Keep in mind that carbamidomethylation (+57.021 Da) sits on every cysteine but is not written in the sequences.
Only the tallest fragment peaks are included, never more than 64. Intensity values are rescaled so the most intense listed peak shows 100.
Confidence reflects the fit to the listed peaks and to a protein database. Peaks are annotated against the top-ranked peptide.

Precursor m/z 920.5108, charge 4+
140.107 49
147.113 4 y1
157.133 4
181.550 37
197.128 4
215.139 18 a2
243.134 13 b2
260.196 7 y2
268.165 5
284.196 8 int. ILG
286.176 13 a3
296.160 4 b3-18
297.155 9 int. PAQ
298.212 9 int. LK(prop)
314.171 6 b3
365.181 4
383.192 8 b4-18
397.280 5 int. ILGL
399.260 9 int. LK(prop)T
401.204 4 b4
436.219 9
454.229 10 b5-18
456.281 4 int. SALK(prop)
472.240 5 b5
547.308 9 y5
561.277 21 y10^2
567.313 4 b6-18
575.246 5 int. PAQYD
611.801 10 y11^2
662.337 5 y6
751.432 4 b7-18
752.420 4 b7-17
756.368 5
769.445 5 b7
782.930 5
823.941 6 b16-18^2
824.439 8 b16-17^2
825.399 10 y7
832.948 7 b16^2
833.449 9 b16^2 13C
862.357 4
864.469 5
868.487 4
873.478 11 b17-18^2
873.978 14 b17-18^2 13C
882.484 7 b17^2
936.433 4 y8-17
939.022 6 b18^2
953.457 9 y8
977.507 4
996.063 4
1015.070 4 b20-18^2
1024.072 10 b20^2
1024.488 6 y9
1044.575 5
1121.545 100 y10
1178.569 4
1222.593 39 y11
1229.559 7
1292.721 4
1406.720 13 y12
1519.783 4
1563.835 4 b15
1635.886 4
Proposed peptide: ELASALK(prop)SALSGHLETVILGLLK(prop)TPAQYDASELK
Posterior probability: 90%
Monoisotopic mass: 3678.0131 Da; Neutral mass: 3678.014 Da

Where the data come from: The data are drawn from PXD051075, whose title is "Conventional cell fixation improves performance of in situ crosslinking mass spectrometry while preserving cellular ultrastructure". The study covers Escherichia coli and Homo sapiens. The sample: strain: A549; material: cells; treatment: no fixation; dose: 1 mM labeling reagent; time: 30 min labeling; medium: Ham's F-12K with 10% FBS. For digestion, trypsin was used. Data were collected with HCD fragmentation on Orbitrap Eclipse.